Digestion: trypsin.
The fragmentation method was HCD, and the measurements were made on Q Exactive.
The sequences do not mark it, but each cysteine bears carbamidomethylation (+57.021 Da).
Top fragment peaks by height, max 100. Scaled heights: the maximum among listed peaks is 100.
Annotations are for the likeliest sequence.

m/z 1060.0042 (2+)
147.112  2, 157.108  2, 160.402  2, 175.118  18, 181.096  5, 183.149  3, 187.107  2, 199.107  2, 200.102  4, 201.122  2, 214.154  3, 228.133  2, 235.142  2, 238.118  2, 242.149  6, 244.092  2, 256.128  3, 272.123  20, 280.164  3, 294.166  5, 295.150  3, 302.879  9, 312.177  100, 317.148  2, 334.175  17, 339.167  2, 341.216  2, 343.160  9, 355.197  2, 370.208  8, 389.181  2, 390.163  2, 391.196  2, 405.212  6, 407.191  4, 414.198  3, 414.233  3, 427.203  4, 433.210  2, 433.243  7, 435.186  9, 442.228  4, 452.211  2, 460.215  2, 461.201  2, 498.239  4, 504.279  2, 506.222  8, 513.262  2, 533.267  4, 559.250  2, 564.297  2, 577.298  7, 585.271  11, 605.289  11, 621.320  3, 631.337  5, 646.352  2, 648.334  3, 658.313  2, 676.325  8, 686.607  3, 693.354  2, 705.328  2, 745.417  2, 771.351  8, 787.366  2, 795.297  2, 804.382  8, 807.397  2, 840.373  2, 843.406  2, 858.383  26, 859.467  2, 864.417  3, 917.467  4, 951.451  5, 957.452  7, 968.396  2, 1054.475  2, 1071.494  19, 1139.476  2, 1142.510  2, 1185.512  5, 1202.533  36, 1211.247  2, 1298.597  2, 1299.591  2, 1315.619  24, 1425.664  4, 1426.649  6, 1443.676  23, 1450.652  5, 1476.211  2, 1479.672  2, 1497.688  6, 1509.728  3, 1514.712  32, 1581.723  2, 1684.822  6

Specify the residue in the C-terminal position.
Arginine (R)

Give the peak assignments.
175.118 y1 | 312.177 y2 | 427.203 y3 | 498.239 y4 | 585.271 y5 | 771.351 y6 | 858.383 y7 | 957.452 y8 | 1071.494 y9 | 1202.533 y10 | 1315.619 y11 | 658.313 y11(2+) | 1443.676 y12 | 1514.712 y13 | 1684.822 y14 | 272.123 b3 | 435.186 b4 | 605.289 b5 | 676.325 b6 | 804.382 b7 | 917.467 b8 | 157.108 y1-H2O | 294.166 y2-H2O | 295.150 y2-NH3 | 840.373 y7-H2O | 1054.475 y9-NH3 | 1185.512 y10-NH3 | 1298.597 y11-NH3 | 1425.664 y12-H2O | 1426.649 y12-NH3 | 1497.688 y13-NH3 | 787.366 b7-NH3 | 407.191 a4 | 577.298 a5 | 648.334 a6 | 187.107 internal-VS | 200.102 internal-AQ | 214.154 internal-K(ac)A-CO | 242.149 internal-K(ac)A | 334.175 internal-YK(ac) | 370.208 internal-K(ac)AQ | 405.212 internal-YK(ac)A | 433.243 internal-VYK(ac) | 460.215 internal-VSWS | 504.279 internal-VYK(ac)A | 533.267 internal-YK(ac)AQ | 1299.591 y11-NH3 isotope

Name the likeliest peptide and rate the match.
GDVYK(ac)AQIMNVSWSADHR, probability 90%